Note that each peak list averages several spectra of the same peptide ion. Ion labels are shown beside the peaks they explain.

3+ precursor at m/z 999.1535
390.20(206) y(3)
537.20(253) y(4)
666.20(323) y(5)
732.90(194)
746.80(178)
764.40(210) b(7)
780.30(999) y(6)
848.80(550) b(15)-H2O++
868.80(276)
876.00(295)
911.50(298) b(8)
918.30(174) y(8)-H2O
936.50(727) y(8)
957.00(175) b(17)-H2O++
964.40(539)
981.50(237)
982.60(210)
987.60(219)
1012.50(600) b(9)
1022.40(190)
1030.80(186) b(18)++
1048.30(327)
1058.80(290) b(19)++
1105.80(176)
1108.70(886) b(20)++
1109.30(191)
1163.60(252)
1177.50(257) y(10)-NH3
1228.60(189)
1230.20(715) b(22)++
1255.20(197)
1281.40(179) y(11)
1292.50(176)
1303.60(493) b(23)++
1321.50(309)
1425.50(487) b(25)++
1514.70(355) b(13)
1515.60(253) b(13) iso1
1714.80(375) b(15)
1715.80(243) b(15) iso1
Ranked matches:
* LLEPPDVFTPEYISISEEGVNEFNEK 0.90
Modified residues: none | Elemental formula: C136H203N29O47 | Theoretical neutral mass: 2994.4386 Da | Matched intensity: 69% | Bond coverage: 12 of 25 | Protein: Uncharacterized protein C19A8.11c (SPAC19A8.11c, O13827) | Organism: Schizosaccharomyces pombe | Residues whose order the peaks leave open: L1-V7, P10-I13, S14-I15, S16-E18, N24-E25

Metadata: Material from Schizosaccharomyces pombe was analysed. Fragment ions were generated by CID. Fragments were measured at unit resolution, so match them within 0.5 m/z.